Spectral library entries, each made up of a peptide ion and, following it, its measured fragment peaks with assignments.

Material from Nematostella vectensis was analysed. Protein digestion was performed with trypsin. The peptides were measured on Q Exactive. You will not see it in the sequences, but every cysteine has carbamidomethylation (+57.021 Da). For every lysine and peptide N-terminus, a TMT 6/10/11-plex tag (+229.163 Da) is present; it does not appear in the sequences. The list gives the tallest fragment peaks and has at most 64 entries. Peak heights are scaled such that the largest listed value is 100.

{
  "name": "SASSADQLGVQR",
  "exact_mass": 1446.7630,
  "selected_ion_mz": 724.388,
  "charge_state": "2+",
  "mz_array": [1290.638, 700.408, 748.364, 175.118, 230.169, 876.423, 317.201, 1289.640, 1046.529, 1429.755, 286.150, 1218.604, 1131.572, 1060.535, 388.238, 633.339, 475.270, 989.507, 1272.621, 562.302, 289.206, 1145.597, 360.243, 973.504, 101.071, 176.159, 188.159, 374.686, 268.140, 459.266, 709.382, 682.398, 303.177, 112.087, 158.092, 438.716, 815.434, 886.472, 442.240, 572.350, 244.092, 116.071, 523.767, 1117.604, 495.257, 848.428, 385.218, 228.134, 447.276, 534.307, 676.380, 765.392, 383.200, 555.323, 858.414, 154.061, 157.097, 605.343, 650.366, 961.510, 368.192, 544.291, 157.108, 171.087],
  "intensity_array": [100, 92, 83, 57, 55, 37, 32, 29, 29, 25, 25, 23, 21, 19, 18, 17, 15, 15, 14, 14, 13, 12, 11, 11, 11, 10, 10, 10, 10, 10, 8, 8, 8, 8, 7, 7, 7, 7, 7, 6, 6, 6, 5, 5, 4, 4, 4, 4, 4, 4, 4, 4, 4, 4, 3, 3, 3, 3, 3, 3, 3, 3, 3, 3],
  "ion": ["", "y6", "b6", "y1", "cleaved tag", "b7", "b1", "", "b9", "", "y2-NH3", "", "y11", "y10", "b2", "b5", "b3", "b8", "", "b4", "a1", "b10", "a2", "y9", "immonium Q", "", "", "", "", "y4", "", "", "y2", "immonium R-NH3", "y1-NH3", "", "y7", "y8", "y4-NH3", "y5", "int DQ", "", "", "a10", "", "a7", "y3-NH3", "int VQ", "a3", "a4", "", "", "", "y5-NH3", "b7-H2O", "", "int GV", "a5", "", "a8", "", "b4-H2O", "y1-H2O", ""]
}
ID confidence: 99%